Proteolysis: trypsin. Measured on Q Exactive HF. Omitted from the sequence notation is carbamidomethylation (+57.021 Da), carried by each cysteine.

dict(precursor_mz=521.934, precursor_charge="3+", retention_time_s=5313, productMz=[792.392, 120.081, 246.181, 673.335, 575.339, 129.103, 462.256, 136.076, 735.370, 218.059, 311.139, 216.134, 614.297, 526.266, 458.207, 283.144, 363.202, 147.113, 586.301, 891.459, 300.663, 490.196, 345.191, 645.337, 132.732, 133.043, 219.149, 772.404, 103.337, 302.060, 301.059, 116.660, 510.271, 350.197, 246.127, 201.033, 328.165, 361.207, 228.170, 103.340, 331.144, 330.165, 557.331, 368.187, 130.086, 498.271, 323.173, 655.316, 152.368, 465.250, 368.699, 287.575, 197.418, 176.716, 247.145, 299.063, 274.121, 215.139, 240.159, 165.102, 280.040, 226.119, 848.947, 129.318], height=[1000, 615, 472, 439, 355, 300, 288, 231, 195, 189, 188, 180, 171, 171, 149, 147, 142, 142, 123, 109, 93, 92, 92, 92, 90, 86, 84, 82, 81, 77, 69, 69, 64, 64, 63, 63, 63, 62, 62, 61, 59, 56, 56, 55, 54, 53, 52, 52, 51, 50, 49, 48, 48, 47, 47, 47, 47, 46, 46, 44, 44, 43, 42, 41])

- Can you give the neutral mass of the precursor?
  1562.780 Da, where the mass equals 3 times (m/z − 1.00728).

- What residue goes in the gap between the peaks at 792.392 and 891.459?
  The distance between the peaks is 99.067, which fits the residue mass of valine (V), 99.068.

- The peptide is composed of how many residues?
  Peptide length = 13 residues.

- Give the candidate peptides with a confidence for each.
  * SKFYFVGCLTDVK (99%)

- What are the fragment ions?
  120.081 → F immonium
129.103 → y1-H2O
130.086 → y1-NH3
133.043 → C(cam) immonium
136.076 → Y immonium
147.113 → y1
215.139 → internal LT
216.134 → b2
218.059 → internal GC
219.149 → internal FV-CO
228.170 → y2-H2O
246.127 → internal CL-CO
246.181 → y2
247.145 → internal FV
274.121 → internal CL
283.144 → internal FY-CO
311.139 → internal FY
328.165 → b5-H2O(2+)
330.165 → internal LTD
331.144 → internal GCL
345.191 → b3-H2O
361.207 → y3
363.202 → b3
368.187 → y6(2+)
458.207 → internal FYF
462.256 → y4
490.196 → internal CLTD
498.271 → a4
526.266 → b4
557.331 → y5-H2O
575.339 → y5
586.301 → internal KFYF
645.337 → a5
673.335 → b5
735.370 → y6
772.404 → b6
792.392 → y7
891.459 → y8

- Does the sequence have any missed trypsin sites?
  Missed sites: 1, after K2.

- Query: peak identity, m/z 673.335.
  The annotation at m/z 673.335 is b5, which stands for the first 5 residues (SKFYF), charge 1+.

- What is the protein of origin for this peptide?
  Contactin-associated protein-like 2 (Cntnap2, A0A2B4SVV2), residues 170 to 182.